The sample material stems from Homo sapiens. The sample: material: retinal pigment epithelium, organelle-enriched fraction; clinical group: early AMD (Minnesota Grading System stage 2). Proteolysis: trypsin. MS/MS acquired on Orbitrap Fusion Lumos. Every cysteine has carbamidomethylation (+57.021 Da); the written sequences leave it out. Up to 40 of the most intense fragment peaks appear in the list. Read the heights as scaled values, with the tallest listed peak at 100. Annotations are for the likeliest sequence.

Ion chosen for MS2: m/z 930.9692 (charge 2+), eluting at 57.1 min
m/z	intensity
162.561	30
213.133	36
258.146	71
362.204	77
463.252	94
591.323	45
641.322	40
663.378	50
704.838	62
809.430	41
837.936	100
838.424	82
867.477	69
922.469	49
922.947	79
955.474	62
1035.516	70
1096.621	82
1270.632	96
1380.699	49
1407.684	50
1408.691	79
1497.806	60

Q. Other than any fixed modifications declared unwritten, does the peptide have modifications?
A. None.

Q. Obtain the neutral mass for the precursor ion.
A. Multiplying (m/z − 1.00728) by 2 gives a neutral mass of 1859.924 Da.

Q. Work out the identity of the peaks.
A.
* 362.204 = y3
* 463.252 = y4
* 663.378 = y6
* 955.474 = y8
* 1270.632 = y11
* 1407.684 = y12
* 837.936 = y15++
* 591.323 = b6
* 1035.516 = b10
* 258.146 = y2-NH3
* 641.322 = b12-H2O++
* 1380.699 = b13-H2O
* 922.469 = precursor-NH3++
* 1408.691 = y12 13C

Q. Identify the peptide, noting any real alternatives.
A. SVGPLHSDLEYTVTSQK - 99%

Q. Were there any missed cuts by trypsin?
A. Missed sites: 0.

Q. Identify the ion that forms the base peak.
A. The peak at m/z 837.936 is y15++: the last 15 residues (GPLHSDLEYTVTSQK), charge 2+.